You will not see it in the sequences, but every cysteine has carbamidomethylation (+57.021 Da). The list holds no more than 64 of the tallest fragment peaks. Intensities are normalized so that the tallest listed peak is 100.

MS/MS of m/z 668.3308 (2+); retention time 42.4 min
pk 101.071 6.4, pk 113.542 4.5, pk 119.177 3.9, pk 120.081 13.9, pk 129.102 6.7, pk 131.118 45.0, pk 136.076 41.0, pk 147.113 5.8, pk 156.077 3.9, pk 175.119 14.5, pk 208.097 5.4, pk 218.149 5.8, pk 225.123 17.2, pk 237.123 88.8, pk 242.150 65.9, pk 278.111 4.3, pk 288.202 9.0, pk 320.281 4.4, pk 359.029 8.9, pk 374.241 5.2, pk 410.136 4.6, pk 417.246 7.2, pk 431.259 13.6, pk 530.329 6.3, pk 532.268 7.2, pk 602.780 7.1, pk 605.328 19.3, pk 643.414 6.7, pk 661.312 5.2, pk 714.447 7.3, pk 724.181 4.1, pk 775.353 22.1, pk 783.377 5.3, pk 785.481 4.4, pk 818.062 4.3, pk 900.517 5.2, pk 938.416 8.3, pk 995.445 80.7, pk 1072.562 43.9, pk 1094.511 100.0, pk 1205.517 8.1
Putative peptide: LQVGYNEDEIR (confident, 99%)
PTMs: none; Monoisotopic mass: 1334.6466 Da; Mass error: +0.3 ppm; Share of listed intensity explained: 54%; Cleavages seen: 9 of 10; Protein: Global transcriptional regulator Spx (spx, A0A9Q3LGV8); Residues: 101-111; Species: Bacillus amyloliquefaciens; Observed mass: 1334.647 Da
Peak identities: immonium Q at 101.071, immonium Y at 136.076, y1 at 175.119, b2-NH3 at 225.123, b2 at 242.150, int. YN at 278.111, y2 at 288.202, y3 at 417.246, y4 at 532.268, y10-H2O^2 at 602.780, y5 at 661.312, y6 at 775.353, y7 at 938.416, y8 at 995.445, y9 at 1094.511

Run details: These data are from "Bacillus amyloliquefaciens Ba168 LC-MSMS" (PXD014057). The specimen is from Bacillus amyloliquefaciens. Experimental condition: strain: Ba168 (CGMCC 6462); material: culture supernatant proteins; medium: inorganic nitrogen medium (glucose, ammonium sulfate); time: 72 h; extract: ammonium sulfate precipitate, tryptic digest. The digest was prepared with trypsin. Data were collected on Q Exactive.